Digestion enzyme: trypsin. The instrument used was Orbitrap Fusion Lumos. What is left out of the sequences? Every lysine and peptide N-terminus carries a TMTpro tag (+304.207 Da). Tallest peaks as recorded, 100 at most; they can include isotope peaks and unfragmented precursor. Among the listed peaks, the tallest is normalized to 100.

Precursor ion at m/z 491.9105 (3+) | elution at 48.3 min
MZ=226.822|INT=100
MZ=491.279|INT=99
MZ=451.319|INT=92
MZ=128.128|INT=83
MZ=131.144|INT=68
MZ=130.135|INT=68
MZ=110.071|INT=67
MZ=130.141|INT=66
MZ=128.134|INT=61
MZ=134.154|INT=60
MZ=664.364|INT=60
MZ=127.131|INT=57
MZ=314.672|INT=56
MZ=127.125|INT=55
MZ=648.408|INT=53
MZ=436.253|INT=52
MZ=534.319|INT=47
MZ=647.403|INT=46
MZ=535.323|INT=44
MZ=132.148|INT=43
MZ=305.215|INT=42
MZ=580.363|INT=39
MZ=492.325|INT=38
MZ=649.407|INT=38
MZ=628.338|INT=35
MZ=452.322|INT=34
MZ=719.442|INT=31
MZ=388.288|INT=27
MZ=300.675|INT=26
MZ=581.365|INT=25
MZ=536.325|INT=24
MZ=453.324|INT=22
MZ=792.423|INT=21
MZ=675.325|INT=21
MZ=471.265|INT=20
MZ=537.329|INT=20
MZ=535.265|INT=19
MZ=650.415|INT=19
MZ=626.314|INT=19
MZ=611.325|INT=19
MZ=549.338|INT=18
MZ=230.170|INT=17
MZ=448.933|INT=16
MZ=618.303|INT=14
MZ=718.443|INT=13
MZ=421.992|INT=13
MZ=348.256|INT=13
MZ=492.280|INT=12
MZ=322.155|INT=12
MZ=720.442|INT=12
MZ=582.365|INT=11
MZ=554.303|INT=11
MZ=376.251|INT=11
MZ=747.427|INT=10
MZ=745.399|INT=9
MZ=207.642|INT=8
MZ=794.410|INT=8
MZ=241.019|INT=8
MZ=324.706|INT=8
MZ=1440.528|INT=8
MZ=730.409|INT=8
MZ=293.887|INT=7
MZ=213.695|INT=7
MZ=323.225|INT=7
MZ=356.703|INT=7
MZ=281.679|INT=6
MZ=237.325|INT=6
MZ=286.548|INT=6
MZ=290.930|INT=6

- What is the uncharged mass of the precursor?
  Applying (m/z − 1.00728) × 3 yields 1472.710 Da.

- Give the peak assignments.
  128.128 [reporter], 131.144 [reporter], 130.135 [reporter], 130.141 [reporter], 128.134 [reporter], 134.154 [reporter], 664.364 [b3], 127.131 [reporter], 127.125 [reporter], 436.253 [b1], 132.148 [reporter], 305.215 [whole tag], 792.423 [b5], 675.325 [y6-64], 471.265 [y4-64], 535.265 [y4], 549.338 [b2], 618.303 [y5-64], 322.155 [y2]

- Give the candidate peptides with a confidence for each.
  MLDAGM(+15.99)NVM(+15.99)R (prob. 99%)

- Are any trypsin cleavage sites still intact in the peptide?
  None present.